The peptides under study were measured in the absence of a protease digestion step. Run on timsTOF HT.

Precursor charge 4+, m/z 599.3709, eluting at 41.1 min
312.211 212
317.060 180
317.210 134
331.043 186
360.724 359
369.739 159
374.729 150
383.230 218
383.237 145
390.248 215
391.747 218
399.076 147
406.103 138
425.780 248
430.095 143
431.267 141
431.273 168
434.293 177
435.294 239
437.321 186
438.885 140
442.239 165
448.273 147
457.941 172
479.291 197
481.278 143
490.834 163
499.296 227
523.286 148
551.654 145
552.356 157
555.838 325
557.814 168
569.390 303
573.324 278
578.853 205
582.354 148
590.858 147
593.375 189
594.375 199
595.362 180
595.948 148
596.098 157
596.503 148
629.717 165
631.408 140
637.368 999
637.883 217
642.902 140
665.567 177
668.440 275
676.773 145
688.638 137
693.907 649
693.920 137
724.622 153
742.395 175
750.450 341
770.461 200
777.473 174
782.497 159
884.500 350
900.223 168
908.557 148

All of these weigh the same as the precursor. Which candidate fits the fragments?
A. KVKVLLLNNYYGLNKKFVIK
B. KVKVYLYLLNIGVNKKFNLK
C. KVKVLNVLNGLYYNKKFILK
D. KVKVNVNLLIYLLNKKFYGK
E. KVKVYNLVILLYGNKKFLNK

D. Count the b and y ions that match: 1 for A, 1 for B, 1 for C, 12 for D and 0 for E.

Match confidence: very high
Explained peaks: 383.237: b7-NH3^2, 391.747: b7^2, 437.321: b4-H2O, 499.296: y8^2, 552.356: b5-NH3, 555.838: y9^2, 637.368: y10^2, 642.902: b11^2, 668.440: b6, 676.773: b17^3, 693.907: y11^2, 750.450: y12^2, 770.461: y6, 782.497: b7, 884.500: y7